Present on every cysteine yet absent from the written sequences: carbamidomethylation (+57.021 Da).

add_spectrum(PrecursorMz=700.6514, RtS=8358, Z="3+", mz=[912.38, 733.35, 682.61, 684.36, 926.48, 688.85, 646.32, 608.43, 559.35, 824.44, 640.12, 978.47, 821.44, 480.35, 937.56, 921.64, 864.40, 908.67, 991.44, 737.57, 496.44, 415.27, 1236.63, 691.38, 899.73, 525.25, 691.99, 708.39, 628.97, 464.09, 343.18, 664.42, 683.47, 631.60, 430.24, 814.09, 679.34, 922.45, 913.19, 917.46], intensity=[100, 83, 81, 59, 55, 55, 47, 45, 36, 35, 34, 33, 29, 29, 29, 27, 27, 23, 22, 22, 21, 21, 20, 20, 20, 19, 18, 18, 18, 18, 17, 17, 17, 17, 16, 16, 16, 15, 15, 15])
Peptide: TFASDWLTSLNMSSENMR[Label:13C(6)15N(4)]
Certainty: very high, 99%
Theoretical neutral mass: 2098.9327 Da | Matched intensity: 40% | Cleavages seen: 9 of 17 | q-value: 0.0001 | From protein: Glycine--tRNA ligase (glyQS, A6QHA8) | Protein positions: 244-261 | Taxon: Staphylococcus aureus | Measured neutral mass: 2098.932 Da | Order taken from the database: T1-F2, A3-W6, T8-L10, N16-R18
Ion assignments: {"y3": 430.24, "y4": 559.35, "y5": 646.32, "y6": 733.35, "y7": 864.40, "y8": 978.47, "y11++": 640.12, "y16++": 926.48, "b6": 708.39, "b7": 821.44, "b11": 1236.63, "b12++": 684.36, "y16-H2O++": 917.46, "b9-H2O++": 496.44}

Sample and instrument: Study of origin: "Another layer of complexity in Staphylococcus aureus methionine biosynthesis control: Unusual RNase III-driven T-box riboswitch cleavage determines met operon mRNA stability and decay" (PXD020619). Derived from Staphylococcus aureus subsp. aureus str. Newman. Proteolysis was carried out with trypsin. Peptide fragmentation: CID. Fragment tolerance: 0.5 m/z.